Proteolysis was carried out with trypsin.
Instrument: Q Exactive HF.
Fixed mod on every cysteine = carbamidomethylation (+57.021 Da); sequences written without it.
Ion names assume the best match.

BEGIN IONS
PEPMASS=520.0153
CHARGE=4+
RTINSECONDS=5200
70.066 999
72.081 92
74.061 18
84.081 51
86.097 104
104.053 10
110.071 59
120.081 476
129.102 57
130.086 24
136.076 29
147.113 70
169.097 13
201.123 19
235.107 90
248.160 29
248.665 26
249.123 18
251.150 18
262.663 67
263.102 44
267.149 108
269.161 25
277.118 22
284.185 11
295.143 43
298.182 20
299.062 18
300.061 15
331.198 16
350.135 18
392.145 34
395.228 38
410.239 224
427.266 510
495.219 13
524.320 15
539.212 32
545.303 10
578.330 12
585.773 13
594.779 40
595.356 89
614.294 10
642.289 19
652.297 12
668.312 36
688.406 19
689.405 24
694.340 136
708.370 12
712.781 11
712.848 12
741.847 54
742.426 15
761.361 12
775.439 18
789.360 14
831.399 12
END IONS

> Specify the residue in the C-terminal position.
Lysine, i.e. K.

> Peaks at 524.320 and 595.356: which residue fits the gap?
Taking the difference yields 71.036, in agreement with alanine (A), residue mass 71.037.

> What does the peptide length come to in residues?
Residues: 18.

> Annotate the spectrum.
147.113	y1 +K
74.061	y1(2+)
248.160	y2 +T
395.228	y3 +F
694.340	y6 +PSD
831.399	y7 +H
594.779	y10(2+) +EDL
668.312	y11(2+) +F
741.847	y12(2+) +F
427.266	b4
524.320	b5 +P
262.663	b5(2+)
595.356	b6 +A
298.182	b6(2+)
742.426	b7 +F
129.102	y1-18
130.086	y1-17
585.773	y10-18(2+)
410.239	b4-17
578.330	b6-17
169.097	int PA
235.107	int DF-28
249.123	int FT
251.150	int LH
263.102	int DF
267.149	int FF-28
277.118	int FE
295.143	int FF
350.135	int SDF
392.145	int FED
495.219	int AFFE
539.212	int FFED
70.066	immonium P
84.081	immonium K-17
86.097	immonium L/I
110.071	immonium H
120.081	immonium F

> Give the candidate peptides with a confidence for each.
KIANPAFFEDLHPSDFTK (0.99)

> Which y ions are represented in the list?
y1, y2, y3, y6, y7, y10, y11 and y12.

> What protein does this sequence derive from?
Calnexin (CNE1, J9VLH0), residues 369 to 386.